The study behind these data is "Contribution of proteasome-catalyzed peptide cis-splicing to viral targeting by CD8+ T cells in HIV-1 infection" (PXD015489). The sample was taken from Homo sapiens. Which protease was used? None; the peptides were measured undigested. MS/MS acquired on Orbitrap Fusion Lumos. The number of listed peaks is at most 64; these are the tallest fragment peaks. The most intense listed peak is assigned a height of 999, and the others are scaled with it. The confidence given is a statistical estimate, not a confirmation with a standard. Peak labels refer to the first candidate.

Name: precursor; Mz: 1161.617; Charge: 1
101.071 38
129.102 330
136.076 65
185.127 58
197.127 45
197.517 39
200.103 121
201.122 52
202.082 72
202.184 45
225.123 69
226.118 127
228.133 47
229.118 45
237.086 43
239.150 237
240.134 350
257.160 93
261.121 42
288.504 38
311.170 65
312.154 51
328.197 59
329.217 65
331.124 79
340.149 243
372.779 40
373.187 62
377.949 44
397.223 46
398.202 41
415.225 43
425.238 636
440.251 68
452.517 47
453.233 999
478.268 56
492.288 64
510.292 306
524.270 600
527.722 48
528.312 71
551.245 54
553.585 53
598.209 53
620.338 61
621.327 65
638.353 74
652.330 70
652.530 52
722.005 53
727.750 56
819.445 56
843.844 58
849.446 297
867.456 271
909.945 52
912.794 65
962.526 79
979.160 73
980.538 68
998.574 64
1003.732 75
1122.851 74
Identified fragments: imm Q = 101.071, imm Y = 136.076, LA internal = 185.127, a2+ = 197.127, AQ internal = 200.103, SL internal = 201.122, b2+ = 225.123, LD internal = 229.118, QK internal = 257.160, a3+ = 312.154, AQK internal = 328.197, KSL internal = 329.217, b3+ = 340.149, a4+ = 425.238, b4+ = 453.233, y4+ = 510.292, b5+ = 524.270, y5-H2O+ = 620.338, y5-NH3+ = 621.327, y5+ = 638.353, b6+ = 652.330, b8-H2O+ = 849.446, b8+ = 867.456, b9-H2O+ = 962.526, b9+ = 980.538
ID: [Gln->pyro-Glu]-QLDLAQKSLY - 0.99
Mods: cyclisation to pyroglutamate on the N-terminus; Calculated monoisotopic mass: 1160.6077 Da; Cleavages seen: 7 of 9; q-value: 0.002; Protein match: Zinc finger protein 484 (ZNF484, Q5JVG2); Observed mass: 1160.610 Da; Order not shown by the fragments: Q1-L2, K7-S8